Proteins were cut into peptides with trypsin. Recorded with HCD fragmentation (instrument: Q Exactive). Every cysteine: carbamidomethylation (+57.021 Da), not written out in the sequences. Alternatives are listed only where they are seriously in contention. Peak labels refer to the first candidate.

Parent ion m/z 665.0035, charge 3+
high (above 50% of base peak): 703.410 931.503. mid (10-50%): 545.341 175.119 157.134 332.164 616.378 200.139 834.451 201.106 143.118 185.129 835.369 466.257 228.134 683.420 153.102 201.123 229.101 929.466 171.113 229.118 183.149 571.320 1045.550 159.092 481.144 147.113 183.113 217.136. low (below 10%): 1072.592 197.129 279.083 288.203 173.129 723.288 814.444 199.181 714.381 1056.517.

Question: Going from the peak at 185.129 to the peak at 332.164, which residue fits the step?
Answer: Here the gap is 147.035, a match for methionine (M) with oxidation with its residue mass of 147.035.

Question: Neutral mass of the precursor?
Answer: 1991.989 Da = 3 × (m/z − 1.00728).

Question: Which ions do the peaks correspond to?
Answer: 175.119 y1; 288.203 y2; 545.341 y5; 616.378 y6; 703.410 y7; 834.451 y8; 931.503 y9; 466.257 y9++; 1045.550 y10; 185.129 b2; 332.164 b3; 835.369 b8; 157.134 a2; 143.118 int(LG-CO); 171.113 int(LG); 173.129 int(TV-CO); 183.113 int(TV-H2O); 200.139 int(LN-CO); 201.106 int(PM-CO); 201.123 int(TV); 228.134 int(LN); 229.101 int(PM); 229.118 int(DL); 279.083 int(M(ox)M); 481.144 int(M(ox)MSD)

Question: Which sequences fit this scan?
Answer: AIM(ox)MSDLGLNPMSAGTVIR
Assignment confidence: probable
Runners-up: AIMM(ox)SDLGLNPMSAGTVIR - outside chance
These differ only in where the modification sits.

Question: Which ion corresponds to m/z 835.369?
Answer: The peak at m/z 835.369 belongs to b8, i.e. the first 8 residues (AIMMSDLG), charge 1+.